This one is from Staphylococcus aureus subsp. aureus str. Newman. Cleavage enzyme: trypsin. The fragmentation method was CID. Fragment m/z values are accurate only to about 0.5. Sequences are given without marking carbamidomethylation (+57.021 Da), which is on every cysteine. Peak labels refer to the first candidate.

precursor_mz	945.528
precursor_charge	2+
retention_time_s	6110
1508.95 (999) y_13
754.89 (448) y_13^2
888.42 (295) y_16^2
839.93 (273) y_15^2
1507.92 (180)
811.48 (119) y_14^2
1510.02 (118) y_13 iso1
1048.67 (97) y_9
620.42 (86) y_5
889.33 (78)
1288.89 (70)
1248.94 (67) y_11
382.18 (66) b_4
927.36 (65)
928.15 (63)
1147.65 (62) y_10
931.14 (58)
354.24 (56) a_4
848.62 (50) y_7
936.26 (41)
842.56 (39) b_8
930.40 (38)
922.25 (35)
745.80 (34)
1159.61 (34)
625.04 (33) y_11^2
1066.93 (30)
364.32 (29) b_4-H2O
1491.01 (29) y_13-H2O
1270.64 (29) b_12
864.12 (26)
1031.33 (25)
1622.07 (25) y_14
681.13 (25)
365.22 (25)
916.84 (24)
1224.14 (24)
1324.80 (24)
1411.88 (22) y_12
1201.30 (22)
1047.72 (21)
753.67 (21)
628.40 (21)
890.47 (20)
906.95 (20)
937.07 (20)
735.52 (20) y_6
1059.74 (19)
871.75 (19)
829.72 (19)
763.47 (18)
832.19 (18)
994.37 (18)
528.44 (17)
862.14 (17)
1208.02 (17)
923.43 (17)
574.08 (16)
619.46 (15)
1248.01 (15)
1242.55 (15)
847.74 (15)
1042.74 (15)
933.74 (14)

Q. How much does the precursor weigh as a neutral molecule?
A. 1889.041 Da, where the mass equals 2 times (m/z − 1.00728).

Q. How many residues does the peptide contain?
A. It has 17 residues.

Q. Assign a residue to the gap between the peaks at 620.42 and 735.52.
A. The match is aspartate (D): gap 115.10, residue mass 115.03.

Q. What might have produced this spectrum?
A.
1. NPGIPYTVSIIDEAVK(+8.01)R(+10.01) (high)